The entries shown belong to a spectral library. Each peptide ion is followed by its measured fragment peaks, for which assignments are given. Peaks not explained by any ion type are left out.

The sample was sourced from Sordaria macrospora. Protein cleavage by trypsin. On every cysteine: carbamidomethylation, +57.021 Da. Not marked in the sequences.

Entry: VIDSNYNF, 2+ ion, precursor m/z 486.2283
72.082|0.577 "imm(V)"
86.097|1.000 "imm(L/I)"
87.056|0.420 "imm(N)"
88.040|0.050 "imm(D)"
120.081|0.816 "imm(F)"
136.076|0.998 "imm(Y)"
166.086|0.477 "y1"
185.165|0.773 "a2"
203.066|0.106 "internal DS"
213.160|0.302 "b2"
229.118|0.057 "internal ID"
250.120|0.051 "internal NY-CO"
263.104|0.116 "y2-NH3"
278.112|0.103 "internal NY"
280.130|0.068 "y2"
299.098|0.058 "internal DSN-H2O"
317.109|0.153 "internal DSN"
328.187|0.152 "b3"
415.219|0.054 "b4"
480.171|0.117 "internal DSNY"
511.249|0.076 "b5-H2O"
529.259|0.105 "b5"
ID confidence: 99%

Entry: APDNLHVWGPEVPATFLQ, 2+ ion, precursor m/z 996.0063
147.076|0.629 "y1"
169.097|0.216 "b2"
227.103|0.074 "internal PE"
249.122|0.139 "internal TF"
252.134|0.842 "internal PAT-H2O"
260.160|0.576 "y2"
270.144|0.351 "internal PAT"
362.207|0.107 "internal TFL"
389.217|0.157 "y3-H2O"
407.227|0.098 "y3"
417.214|0.355 "internal PATF"
530.296|0.350 "internal PATFL"
648.309|0.346 "b6"
676.366|1.000 "y6"
747.378|0.824 "b7"
784.378|0.110 "b15-NH3++"
933.458|0.504 "b8"
990.477|0.371 "b9"
1216.578|0.449 "b11"
1298.625|0.077 "b12-NH3"
1567.755|0.145 "b15-NH3"
ID confidence: 99%

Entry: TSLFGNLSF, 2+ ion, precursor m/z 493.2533
74.060|0.084 "a1"
86.097|0.666 "imm(L/I)"
87.055|0.037 "imm(N)"
120.081|0.762 "imm(F)"
161.092|0.156 "a2"
166.086|1.000 "y1"
172.071|0.053 "internal GN"
173.129|0.045 "internal SL-CO"
189.086|0.132 "b2"
201.123|0.074 "internal SL"
228.134|0.032 "internal NL"
235.107|0.053 "y2-H2O"
253.117|0.427 "y2"
284.160|0.237 "b3-H2O"
285.156|0.035 "internal GNL"
302.171|0.088 "b3"
319.139|0.128 "internal FGN"
348.190|0.034 "y3-H2O"
372.186|0.034 "internal GNLS"
432.222|0.087 "internal LFGN"
519.250|0.036 "y5-H2O"
602.288|0.086 "b6-H2O"
603.275|0.089 "b6-NH3"
620.304|0.072 "b6"
ID confidence: 99%